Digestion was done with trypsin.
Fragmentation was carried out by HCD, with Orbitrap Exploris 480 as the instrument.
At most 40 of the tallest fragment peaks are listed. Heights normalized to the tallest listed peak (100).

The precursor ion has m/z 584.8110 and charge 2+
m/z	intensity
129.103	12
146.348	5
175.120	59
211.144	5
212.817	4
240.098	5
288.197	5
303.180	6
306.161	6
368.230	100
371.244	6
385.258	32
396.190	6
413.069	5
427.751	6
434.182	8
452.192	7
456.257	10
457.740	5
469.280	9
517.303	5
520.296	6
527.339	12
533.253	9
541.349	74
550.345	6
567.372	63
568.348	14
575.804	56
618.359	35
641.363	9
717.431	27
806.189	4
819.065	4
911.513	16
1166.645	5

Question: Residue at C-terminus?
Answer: R, that is, arginine.

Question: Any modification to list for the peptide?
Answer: No modification to report.

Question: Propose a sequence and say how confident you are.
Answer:
- EQGHVTTLAGR [0.99]

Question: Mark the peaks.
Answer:
* 175.120 = y1
* 240.098 = b2-H2O
* 303.180 = y3
* 427.751 = y8 2+
* 434.182 = b4-H2O
* 452.192 = b4
* 456.257 = y9 2+
* 520.296 = y10 2+
* 533.253 = b5-H2O
* 575.804 = precursor-H2O 2+
* 618.359 = y6
* 717.431 = y7
* 911.513 = y9

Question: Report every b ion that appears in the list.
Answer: b4.